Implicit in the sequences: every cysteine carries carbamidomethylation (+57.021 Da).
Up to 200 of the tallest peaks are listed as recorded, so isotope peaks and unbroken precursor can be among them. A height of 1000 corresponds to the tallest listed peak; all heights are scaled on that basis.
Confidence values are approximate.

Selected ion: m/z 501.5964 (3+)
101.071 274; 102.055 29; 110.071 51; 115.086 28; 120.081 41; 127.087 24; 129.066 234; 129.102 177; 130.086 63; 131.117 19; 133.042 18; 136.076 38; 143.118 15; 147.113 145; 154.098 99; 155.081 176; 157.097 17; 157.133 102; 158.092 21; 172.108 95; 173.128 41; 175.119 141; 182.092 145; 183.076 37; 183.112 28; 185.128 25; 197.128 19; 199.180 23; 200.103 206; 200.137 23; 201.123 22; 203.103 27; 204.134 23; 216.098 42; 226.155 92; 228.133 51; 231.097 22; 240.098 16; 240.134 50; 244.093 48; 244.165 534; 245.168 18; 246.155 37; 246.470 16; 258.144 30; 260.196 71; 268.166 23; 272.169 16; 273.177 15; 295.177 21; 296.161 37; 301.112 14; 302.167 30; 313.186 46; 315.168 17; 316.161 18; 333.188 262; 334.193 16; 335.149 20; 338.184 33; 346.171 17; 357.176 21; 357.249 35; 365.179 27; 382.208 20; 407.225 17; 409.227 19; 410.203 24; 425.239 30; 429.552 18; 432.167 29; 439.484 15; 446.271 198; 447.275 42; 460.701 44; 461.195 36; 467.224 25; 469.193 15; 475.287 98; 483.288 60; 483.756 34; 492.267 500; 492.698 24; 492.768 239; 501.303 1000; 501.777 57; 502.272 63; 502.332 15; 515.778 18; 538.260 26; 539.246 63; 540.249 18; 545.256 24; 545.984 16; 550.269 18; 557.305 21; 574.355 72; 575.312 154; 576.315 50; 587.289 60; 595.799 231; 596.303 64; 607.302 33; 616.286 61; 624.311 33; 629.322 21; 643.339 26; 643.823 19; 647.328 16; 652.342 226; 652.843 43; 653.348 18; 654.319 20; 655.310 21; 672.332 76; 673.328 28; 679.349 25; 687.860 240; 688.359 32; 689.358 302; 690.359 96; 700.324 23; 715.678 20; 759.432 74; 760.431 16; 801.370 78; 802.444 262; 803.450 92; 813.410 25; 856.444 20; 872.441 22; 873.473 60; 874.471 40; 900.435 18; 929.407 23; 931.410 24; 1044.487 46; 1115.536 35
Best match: GAALCRN(deam)GQVSQLK
Confidence in the match: 99%
Lower-ranked matches: none
Elemental formula: C61H107N21O21S
Intensity explained: 30%
Bond coverage: 10 of 13
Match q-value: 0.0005
Measured neutral mass: 1501.767 Da
Fragment assignments:
a2	101.07
b2	129.07
y1-H2O	129.10
y1-NH3	130.09
imm C(cam)	133.04
y1	147.11
a3	172.11
b3-H2O	182.09
b3	200.10
y2	260.20
b4-H2O	295.18
internal-N(deam)GQ	301.11
b4	313.19
internal-QVS	315.17
internal-CRN(deam)	432.17
y4	475.29
y5	574.36
y10-NH3^2+	587.29
y10^2+	595.80
y10^2+ iso1	596.30
b6	629.32
y11-H2O^2+	643.34
y11-NH3^2+	643.82
y11^2+	652.34
y11^2+ iso1	652.84
y11^2+ iso2	653.35
y12-NH3^2+	679.35
y12^2+	687.86
y12^2+ iso1	688.36
y7	759.43
y7 iso1	760.43
b8	801.37
y8-H2O	856.44

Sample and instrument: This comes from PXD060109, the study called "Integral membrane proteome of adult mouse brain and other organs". The biological source of the sample is Mus musculus. The sample: genotype: wild type; material: bladder; extract: integral membrane fraction (carbonate-extracted); time: adult. Protein digestion was performed with trypsin.